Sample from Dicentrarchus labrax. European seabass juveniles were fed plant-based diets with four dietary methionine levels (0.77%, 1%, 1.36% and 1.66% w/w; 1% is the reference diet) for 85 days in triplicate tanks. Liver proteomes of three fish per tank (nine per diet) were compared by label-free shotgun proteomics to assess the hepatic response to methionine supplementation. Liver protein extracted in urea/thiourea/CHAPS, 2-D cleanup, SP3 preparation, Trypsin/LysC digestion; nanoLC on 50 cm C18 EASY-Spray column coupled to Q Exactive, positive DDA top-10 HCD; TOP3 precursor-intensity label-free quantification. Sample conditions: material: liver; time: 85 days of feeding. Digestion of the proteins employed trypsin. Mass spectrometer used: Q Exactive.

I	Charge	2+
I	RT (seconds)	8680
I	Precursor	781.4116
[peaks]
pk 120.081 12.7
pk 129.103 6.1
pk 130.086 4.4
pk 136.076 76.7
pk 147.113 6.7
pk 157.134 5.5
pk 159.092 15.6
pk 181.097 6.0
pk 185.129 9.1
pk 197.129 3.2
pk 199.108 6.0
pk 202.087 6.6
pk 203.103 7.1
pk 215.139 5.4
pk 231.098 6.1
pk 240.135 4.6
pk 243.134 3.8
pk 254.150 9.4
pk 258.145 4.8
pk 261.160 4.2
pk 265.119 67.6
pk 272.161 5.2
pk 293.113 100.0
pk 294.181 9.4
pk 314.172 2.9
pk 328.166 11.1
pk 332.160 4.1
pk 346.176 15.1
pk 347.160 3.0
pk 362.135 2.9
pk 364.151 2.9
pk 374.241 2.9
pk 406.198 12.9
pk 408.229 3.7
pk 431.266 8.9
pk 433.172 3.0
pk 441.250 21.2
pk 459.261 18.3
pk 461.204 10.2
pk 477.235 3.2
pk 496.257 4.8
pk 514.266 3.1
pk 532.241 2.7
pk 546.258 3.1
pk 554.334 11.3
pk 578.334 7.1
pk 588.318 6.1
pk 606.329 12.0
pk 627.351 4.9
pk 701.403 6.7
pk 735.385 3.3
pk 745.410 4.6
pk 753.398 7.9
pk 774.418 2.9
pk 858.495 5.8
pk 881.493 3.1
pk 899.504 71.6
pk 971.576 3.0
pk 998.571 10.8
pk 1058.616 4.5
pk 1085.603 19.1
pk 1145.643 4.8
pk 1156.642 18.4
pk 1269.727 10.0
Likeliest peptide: TEWSSLLEELVQK [high]
Modifications: none; Molecular formula: C70H112N16O24; Share of listed intensity explained: 10%; Backbone bonds with an ion: 8 of 12; Observed mass: 1560.809 Da; Residues whose order the peaks leave open: T1-E2, E8-L10, V11-Q12
Annotation:
y1-H2O 129.10
y1-NH3 130.09
y1 147.11
imm(W) 159.09
a2 203.10
b2 231.10
y2-NH3 258.15
y3 374.24
y6 745.41
y7 858.50
y8 971.58
y9 1058.62
y10 1145.64